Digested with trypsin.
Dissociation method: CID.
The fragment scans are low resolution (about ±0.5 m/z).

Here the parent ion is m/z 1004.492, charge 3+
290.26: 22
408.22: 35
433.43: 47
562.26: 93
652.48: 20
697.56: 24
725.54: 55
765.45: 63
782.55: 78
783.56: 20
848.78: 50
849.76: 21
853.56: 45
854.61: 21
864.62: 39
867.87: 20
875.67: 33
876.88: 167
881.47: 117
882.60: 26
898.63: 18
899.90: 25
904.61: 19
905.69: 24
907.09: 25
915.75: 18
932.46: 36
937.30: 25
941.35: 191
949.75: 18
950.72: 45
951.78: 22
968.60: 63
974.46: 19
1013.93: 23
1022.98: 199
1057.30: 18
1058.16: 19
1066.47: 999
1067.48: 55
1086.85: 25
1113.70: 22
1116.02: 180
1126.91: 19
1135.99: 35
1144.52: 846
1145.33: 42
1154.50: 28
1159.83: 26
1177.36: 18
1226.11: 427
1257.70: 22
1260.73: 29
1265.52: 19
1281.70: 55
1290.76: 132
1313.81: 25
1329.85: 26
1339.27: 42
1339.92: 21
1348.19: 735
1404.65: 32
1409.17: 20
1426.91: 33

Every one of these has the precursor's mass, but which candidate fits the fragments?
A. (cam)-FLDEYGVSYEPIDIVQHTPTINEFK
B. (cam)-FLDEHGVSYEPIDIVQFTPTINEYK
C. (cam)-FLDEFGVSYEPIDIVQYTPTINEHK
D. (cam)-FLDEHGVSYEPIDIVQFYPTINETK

A, i.e. (cam)-FLDEYGVSYEPIDIVQHTPTINEFK.

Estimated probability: 90%
Annotation: y7 at 848.78, y9 +HT at 1086.85, y11 +VQ at 1313.81, y12 +I at 1426.91, y15^2 +PID at 876.88, y16^2 +E at 941.35, y17^2 +Y at 1022.98, y18^2 +S at 1066.47, y19^2 +V at 1116.02, y20^2 +G at 1144.52, y21^2 +Y at 1226.11, b3 +(cam)-FLD at 433.43, b4 +E at 562.26, b5 +Y at 725.54, b6 +G at 782.55, b7 +V at 881.47, b8 +S at 968.60, b10 +YE at 1260.73, b9-H2O at 1113.70, a7 at 853.56, b6+i at 783.56, y7+i at 849.76, b7+i at 882.60